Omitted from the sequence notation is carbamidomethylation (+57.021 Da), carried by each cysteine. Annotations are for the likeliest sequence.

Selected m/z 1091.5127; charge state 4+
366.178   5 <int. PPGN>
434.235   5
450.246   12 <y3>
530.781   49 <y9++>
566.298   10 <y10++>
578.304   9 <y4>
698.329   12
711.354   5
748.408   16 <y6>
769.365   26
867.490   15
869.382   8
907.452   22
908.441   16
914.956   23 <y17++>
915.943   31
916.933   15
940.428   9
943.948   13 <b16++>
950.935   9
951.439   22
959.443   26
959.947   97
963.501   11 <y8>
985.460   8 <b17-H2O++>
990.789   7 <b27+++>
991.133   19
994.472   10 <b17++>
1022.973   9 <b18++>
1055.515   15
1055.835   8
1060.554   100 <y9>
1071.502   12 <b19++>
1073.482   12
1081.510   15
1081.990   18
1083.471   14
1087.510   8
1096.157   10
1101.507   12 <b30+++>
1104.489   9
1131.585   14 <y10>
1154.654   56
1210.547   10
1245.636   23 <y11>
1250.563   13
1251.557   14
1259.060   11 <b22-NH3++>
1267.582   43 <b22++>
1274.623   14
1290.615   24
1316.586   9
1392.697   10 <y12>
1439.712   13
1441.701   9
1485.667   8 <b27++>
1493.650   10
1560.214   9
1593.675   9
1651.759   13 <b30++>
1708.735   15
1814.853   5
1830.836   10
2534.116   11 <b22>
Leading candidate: FDNHPSQRLESVSFNQTGPYNDPPGNAFNAPSQGLQFQR selected as M+1
Est. probability: 85%
Could also be: FDNHPSQRLESVSFNQTGPYN[+0.9840]DPPGNAFNAPSQGLQFQR 5%
Chemical formula: C191H277N57O62 | Backbone bonds with an ion: 13 of 38 | Protein's organism: Homo sapiens | Observed mass: 4362.022 Da (M+1 peak) | Order taken from the database: F1-Q16, Y20-D22, P23-A27, S32-Q33, G34-L35, F37-R39

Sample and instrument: Source species: Homo sapiens. Proteins were proteolysed with trypsin. Fragmented by HCD.